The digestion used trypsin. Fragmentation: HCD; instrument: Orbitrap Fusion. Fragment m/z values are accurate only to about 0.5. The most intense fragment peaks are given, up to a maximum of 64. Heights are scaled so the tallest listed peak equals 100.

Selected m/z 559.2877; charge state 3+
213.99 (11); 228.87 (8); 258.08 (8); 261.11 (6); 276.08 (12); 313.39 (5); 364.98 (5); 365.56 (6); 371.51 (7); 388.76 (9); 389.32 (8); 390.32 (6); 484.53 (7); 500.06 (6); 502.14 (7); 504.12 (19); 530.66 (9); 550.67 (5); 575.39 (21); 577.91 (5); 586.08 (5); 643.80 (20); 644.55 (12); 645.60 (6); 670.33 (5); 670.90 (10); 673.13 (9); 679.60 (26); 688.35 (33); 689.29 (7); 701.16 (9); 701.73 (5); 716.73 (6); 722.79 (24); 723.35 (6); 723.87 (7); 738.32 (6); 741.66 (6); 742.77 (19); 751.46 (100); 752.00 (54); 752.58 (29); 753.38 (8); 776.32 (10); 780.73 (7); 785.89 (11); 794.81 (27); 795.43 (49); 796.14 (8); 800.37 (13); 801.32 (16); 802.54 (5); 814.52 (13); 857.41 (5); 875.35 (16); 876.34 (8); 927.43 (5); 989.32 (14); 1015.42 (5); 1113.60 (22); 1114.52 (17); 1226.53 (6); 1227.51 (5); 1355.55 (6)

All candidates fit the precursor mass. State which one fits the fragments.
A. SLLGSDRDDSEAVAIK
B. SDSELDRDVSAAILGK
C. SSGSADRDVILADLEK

Choice C, SSGSADRDVILADLEK. Counting the matched b and y ions gives 5 for A, 1 for B and 19 for C.

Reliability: 99%
Ions assigned: b3-H2O (213.99); y2-H2O (258.08); y2 (276.08); b8^2 (388.76); y3 (389.32); y4 (504.12); y5 (575.39); y11^2 (643.80); y12^2 (679.60); y6 (688.35); y6 13C (689.29); b14^2 (701.16); y13^2 (722.79); y14^2 (751.46); b8 (776.32); y15-H2O^2 (785.89); y15^2 (794.81); y7 (801.32); b9-H2O (857.41); b9 (875.35); b9 13C (876.34); y9 (1015.42)